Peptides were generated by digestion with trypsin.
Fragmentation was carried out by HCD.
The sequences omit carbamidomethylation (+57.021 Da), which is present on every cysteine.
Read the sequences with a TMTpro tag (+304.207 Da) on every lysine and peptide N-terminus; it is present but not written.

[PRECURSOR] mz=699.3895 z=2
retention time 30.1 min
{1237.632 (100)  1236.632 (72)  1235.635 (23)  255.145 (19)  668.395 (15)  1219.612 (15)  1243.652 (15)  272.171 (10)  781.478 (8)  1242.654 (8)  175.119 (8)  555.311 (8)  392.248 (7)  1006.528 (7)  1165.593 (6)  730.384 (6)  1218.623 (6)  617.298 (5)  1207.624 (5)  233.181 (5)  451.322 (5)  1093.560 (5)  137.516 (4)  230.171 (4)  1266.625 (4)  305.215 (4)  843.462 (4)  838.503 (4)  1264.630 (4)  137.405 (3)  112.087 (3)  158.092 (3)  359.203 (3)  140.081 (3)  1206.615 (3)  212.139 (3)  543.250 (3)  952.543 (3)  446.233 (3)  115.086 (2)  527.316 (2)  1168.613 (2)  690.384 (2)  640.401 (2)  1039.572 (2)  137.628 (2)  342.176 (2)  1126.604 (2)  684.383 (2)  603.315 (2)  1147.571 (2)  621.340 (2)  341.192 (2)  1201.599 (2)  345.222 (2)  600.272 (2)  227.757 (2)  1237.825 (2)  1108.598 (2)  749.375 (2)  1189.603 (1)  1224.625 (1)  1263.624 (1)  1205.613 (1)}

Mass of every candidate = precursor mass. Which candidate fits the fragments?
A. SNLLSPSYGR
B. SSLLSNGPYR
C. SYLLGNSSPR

The answer is C. b and y ions with a match: 3 for A, 3 for B and 16 for C.

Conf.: confident, 99%
Labelled peaks: 175.12 y1 +R, 272.17 y2 +P, 359.20 y3 +S, 446.23 y4 +S, 617.30 y6 +GN, 730.38 y7 +L, 843.46 y8 +L, 1006.53 y9 +Y, 392.25 b1 +S, 555.31 b2 +Y, 668.40 b3 +L, 781.48 b4 +L, 838.50 b5 +G, 952.54 b6 +N, 1039.57 b7 +S, 1126.60 b8 +S, 158.09 y1-NH3, 255.15 y2-NH3, 341.19 y3-H2O, 342.18 y3-NH3, 543.25 y5-NH3, 600.27 y6-NH3, 1108.60 b8-H2O, 527.32 a2, 640.40 a3, 690.38 precursor-H2O++, 112.09 immonium R-NH3, 305.22 tag ion